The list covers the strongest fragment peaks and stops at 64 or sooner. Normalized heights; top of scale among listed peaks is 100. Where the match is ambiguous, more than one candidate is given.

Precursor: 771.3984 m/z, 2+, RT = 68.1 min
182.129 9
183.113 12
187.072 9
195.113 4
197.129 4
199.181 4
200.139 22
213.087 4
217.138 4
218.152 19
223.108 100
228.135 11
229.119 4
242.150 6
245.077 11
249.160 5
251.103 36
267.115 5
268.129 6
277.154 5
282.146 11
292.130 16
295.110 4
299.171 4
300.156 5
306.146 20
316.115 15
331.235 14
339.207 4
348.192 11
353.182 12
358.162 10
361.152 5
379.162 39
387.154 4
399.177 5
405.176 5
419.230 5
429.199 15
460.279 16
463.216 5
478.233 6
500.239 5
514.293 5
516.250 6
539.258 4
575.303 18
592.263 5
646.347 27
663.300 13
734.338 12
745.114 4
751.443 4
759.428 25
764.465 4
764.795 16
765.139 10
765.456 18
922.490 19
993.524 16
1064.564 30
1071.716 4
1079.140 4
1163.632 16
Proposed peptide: SYQVAAYLADEIAK
Confidence in the match: 0.99
Next best: none close
Mods: none
Elemental formula: C70H108N16O23
Calculated mass: 1540.7773 Da
Bonds covered: 11 of 13
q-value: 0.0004
Measured neutral mass: 1540.782 Da
Order not fixed by the main ion series: S1-Y2, A13-K14
Peak assignments: 223.11 is a2+, 379.16 is b3+, 251.10 is b2+, 1064.56 is y10+, 646.35 is y6+, 759.43 is y7+, 200.14 is y2-H2O+, 306.15 is int AAY, 218.15 is y2+, 922.49 is y8+, 575.30 is y5+, 993.52 is y9+, 292.13 is int YQ, 1163.63 is y11+, 460.28 is y4+, 316.12 is int ADE, 429.20 is int LADE, 331.24 is y3+, 245.08 is int DE, 228.14 is int QV, 348.19 is int AYL, 358.16 is int DEI, 187.07 is int AD, 242.15 is int VAA, 478.23 is b4+, 300.16 is int LAD, 277.15 is int YL, 249.16 is int YL-CO, 419.23 is int AAYL, 361.15 is b3-H2O+, 463.22 is int YLAD, 299.17 is int QVA

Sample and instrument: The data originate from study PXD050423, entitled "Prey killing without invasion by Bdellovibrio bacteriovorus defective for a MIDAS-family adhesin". Sample details: organism: Escherichia coli prey with Bdellovibrio bacteriovorus predator; strain: B. bacteriovorus HD100 Δbd0875 on E. coli S17-1; material: empty bdelloplasts enriched by Percoll gradient; genotype: predator deletion of bd0875 (MIDAS adhesin). Proteolysis: trypsin. MS/MS on Q Exactive, fragmentation by HCD.